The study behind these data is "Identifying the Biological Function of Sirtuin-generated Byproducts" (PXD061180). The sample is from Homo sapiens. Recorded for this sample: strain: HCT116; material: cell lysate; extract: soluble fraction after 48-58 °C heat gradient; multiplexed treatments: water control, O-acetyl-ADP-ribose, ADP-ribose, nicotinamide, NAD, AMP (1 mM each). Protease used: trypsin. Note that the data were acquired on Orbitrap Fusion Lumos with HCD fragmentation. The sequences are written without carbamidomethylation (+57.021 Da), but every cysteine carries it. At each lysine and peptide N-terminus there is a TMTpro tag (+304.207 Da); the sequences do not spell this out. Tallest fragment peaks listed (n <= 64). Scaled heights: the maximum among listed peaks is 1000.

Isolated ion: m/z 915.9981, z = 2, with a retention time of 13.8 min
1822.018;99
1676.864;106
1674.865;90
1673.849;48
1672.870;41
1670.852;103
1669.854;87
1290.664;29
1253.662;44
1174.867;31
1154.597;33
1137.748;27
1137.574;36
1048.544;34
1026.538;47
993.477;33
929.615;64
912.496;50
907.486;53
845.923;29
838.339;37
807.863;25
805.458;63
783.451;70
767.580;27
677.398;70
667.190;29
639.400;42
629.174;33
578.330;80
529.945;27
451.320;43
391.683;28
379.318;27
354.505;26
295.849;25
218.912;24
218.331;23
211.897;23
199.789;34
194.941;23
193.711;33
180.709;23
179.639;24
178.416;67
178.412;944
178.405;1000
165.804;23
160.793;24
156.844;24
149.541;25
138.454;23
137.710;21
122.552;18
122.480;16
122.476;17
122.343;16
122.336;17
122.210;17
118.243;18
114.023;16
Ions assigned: y1 at 451.320; y3 at 639.400; y5 at 783.451; y6 at 912.496; y7 at 1026.538; y8 at 1154.597; y9 at 1253.662; b2 at 578.330; b3 at 677.398; b4 at 805.458; b6 at 1048.544; y8-NH3 at 1137.574; precursor-NH3++ at 907.486
Best hit: CLVQNEGSSTK (firm)
Mods: only the fixed ones
Chemical formula: C64[13C]14H133N17[15N]4O26S
Calculated monoisotopic mass: 1829.9802 Da
Explained intensity: 16%
Cleavages seen: 7 of 10
Protein: E3 SUMO-protein ligase RanBP2 (RANBP2, P49792)
Precursor neutral mass: 1829.982 Da
Order taken from the database: C1-L2, G7-S8, S9-T10